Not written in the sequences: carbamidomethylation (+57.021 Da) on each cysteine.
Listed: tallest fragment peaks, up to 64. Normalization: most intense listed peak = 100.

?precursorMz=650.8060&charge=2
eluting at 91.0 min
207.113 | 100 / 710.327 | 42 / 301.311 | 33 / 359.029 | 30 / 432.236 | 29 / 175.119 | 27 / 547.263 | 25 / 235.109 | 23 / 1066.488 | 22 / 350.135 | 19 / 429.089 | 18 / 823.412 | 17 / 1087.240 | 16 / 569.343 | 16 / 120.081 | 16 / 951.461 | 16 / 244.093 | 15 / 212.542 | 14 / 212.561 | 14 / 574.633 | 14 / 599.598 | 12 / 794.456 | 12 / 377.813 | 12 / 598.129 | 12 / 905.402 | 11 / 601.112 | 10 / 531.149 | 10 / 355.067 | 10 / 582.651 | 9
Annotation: [(175.119, "y1"), (432.236, "y3"), (547.263, "y4"), (710.327, "y5"), (823.412, "y6"), (951.461, "y7"), (1066.488, "y8"), (235.109, "b2"), (350.135, "b3"), (207.113, "a2"), (244.093, "int DQ"), (120.081, "immonium F")]
Rank 1: SFDQLYDAWR
Assignment confidence: confident, 99%
Modifications: none
Precursor error: +7.0 ppm
Backbone bonds with an ion: 7 of 9
Protein: Hyaluronan and proteoglycan link protein 1 (HAPLN1, P10915)
Species: Homo sapiens
Neutral mass: 1299.597 Da
Specificity: one end was not made by the enzyme
Stretches of unproven order: S1-F2, A8-W9

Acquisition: The sample was taken from Homo sapiens. The proteins underwent trypsin digestion. Peptides were fragmented with HCD and the spectra were recorded on Q Exactive HF-X.